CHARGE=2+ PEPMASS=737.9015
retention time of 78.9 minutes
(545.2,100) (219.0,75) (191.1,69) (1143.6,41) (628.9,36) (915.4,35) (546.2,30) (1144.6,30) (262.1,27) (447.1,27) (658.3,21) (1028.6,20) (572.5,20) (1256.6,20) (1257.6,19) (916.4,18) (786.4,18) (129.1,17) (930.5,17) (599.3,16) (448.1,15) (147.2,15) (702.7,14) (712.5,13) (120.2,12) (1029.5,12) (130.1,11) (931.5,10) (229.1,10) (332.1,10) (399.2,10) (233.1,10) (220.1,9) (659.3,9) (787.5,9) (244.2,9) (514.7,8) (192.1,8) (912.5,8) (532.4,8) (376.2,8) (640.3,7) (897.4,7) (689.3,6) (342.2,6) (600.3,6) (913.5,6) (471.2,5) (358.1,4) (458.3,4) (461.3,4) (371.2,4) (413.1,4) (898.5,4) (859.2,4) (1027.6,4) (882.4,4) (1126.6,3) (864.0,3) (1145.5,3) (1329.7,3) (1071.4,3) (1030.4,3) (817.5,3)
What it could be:
1. AFLDIEKLPWDK, 0.99
Modified residues: none | Explained intensity: 82% | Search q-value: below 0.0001 | Neutral mass: 1473.788 Da | Order not shown by the fragments: A1-F2
Fragment ions:
y1: 147.2
y2: 262.1
y3: 448.1
y4: 545.2
y5: 658.3
y6: 786.4
y7: 915.4
y7++: 458.3
y8: 1028.6
y9: 1143.6
y9++: 572.5
y10: 1256.6
y10++: 628.9
b2: 219.0
b3: 332.1
b4: 447.1
b6: 689.3
b7: 817.5
b8: 930.5
b9: 1027.6
y1-H2O: 129.1
y2-H2O: 244.2
y5-H2O: 640.3
y7-H2O: 897.4
y9-NH3: 1126.6
b8-H2O: 912.5
a2: 191.1
a5: 532.4
y8++ or b9++: 514.7
imm F: 120.2
y4 isotope: 546.2
y5 isotope: 659.3
y6 isotope: 787.5
y7 isotope: 916.4
b8 isotope: 931.5
y8 isotope: 1029.5
y9 isotope: 1144.6
y10 isotope: 1257.6

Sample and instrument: Biological source: Xenopus laevis. Conditions of this sample: material: egg extract; extract: biotinylated H3.3 N-terminal tail peptide pull-down, streptavidin beads. The digest was prepared with trypsin. How were the spectra acquired? On Orbitrap Fusion, using HCD. Low-resolution MS/MS; allow 0.5 m/z on fragment masses.